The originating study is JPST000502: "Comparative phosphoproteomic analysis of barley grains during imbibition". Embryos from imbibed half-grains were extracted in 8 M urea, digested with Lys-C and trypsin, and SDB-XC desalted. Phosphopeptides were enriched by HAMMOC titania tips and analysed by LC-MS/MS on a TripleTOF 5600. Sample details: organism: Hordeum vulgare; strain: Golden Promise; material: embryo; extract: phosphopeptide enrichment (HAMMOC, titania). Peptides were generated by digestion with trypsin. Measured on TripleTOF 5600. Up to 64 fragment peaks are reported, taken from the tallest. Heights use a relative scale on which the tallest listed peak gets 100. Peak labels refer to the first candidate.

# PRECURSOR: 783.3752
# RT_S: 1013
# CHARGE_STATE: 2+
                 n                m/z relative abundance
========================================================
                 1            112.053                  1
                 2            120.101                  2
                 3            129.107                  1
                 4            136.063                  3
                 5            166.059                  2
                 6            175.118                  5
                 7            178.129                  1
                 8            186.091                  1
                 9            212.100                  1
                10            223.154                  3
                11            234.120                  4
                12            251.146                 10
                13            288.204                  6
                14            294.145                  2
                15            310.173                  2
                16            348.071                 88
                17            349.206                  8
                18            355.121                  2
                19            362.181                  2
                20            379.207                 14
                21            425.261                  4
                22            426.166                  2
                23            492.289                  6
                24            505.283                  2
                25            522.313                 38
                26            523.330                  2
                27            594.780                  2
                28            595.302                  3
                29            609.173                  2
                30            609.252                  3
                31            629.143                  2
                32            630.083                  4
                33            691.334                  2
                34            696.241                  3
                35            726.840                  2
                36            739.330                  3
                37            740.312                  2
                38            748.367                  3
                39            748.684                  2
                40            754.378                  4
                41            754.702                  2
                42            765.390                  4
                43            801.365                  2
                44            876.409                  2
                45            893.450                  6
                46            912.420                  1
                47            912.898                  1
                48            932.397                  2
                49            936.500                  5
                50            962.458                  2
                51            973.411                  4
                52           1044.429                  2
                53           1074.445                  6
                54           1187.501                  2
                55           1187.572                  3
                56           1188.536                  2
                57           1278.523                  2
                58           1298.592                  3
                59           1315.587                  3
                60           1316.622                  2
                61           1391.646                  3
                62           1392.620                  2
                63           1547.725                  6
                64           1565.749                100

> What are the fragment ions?
- y1 +R, 175.118
- y2 +L, 288.204
- y3 +H, 425.261
- y4 +P, 522.313
- y6 +QC[Trioxidation], 801.365
- y8 +GD, 973.411
- y9 +T, 1074.445
- y11 +QI, 1315.587
- y12²⁺ +H, 726.840
- b2 +LH, 251.146
- b3 +Q, 379.207
- b4 +I, 492.289
- b7 +TGD, 765.390
- b8 +Q, 893.450
- b9 +C[Trioxidation], 1044.429
- b12 +PHL, 1391.646
- y4-NH3, 505.283
- y11-NH3, 1298.592
- b3-NH3, 362.181
- b7-NH3, 748.367
- b8-NH3, 876.409
- a2, 223.154
- p, 1565.749

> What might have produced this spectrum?
#1 LHQITGDQC[Trioxidation]PHLR	probable

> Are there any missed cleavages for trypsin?
No missed cleavages.

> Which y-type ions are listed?
y1, y2, y3, y4, y6, y8, y9, y11 and y12.

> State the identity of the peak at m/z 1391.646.
m/z 1391.646 corresponds to b12, i.e. the first 12 residues (LHQITGDQCPHL), charge 1+.